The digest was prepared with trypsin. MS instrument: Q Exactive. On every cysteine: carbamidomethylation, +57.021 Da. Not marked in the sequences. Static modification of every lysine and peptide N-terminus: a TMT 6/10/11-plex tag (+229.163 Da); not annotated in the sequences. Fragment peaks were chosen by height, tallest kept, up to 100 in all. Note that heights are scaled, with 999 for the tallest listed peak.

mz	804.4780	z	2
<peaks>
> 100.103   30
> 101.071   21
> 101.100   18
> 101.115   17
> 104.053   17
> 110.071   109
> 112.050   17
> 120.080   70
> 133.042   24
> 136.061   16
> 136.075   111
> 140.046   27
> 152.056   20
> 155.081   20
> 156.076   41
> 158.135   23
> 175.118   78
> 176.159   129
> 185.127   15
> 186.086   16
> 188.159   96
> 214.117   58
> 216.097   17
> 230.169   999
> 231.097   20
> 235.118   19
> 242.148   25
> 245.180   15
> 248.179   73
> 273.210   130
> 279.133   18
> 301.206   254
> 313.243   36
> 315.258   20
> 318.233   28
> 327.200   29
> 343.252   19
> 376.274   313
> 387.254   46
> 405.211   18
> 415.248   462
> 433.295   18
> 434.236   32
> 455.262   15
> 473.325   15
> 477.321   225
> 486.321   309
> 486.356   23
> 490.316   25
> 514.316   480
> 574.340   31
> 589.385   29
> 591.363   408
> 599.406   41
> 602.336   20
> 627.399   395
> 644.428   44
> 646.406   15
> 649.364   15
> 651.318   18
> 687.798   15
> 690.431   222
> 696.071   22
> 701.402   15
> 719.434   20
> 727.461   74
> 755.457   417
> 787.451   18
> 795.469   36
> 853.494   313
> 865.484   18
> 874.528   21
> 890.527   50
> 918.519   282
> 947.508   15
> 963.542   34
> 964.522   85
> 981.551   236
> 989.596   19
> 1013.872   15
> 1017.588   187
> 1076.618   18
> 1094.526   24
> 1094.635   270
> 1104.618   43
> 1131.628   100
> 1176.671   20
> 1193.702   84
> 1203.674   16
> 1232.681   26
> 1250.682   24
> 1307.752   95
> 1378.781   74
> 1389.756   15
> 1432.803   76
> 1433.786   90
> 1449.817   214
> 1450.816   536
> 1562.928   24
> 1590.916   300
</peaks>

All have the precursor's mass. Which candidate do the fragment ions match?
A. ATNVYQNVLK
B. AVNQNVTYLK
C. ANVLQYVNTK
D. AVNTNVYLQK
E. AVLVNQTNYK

Answer: C, ANVLQYVNTK.

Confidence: 0.99
Peak labels:
* 230.169 = intact tag
* 514.316 = b3
* 415.248 = b2
* 755.457 = b5
* 591.363 = y3
* 627.399 = b4
* 376.274 = y1
* 853.494 = y5
* 486.321 = a3
* 918.519 = b6
* 1094.635 = y7
* 301.206 = b1
* 981.551 = y6
* 477.321 = y2
* 690.431 = y4
* 1017.588 = b7
* 273.210 = a1
* 136.075 = immonium Y
* 1131.628 = b8
* 1307.752 = y9
* 964.522 = y6-NH3
* 1193.702 = y8
* 727.461 = a5
* 214.117 = internal NV
* 890.527 = a6
* 387.254 = a2
* 599.406 = a4
* 795.469 = p-H2O 2+
* 963.542 = y6-H2O
* 574.340 = y3-NH3
* 327.200 = internal NVL
* 1232.681 = b9
* 242.148 = internal LQ
* 101.071 = immonium Q
* 1176.671 = y8-NH3
* 989.596 = a7
* 405.211 = internal LQY
* 1076.618 = y7-H2O
* 216.097 = internal NT
* 455.262 = internal NVLQ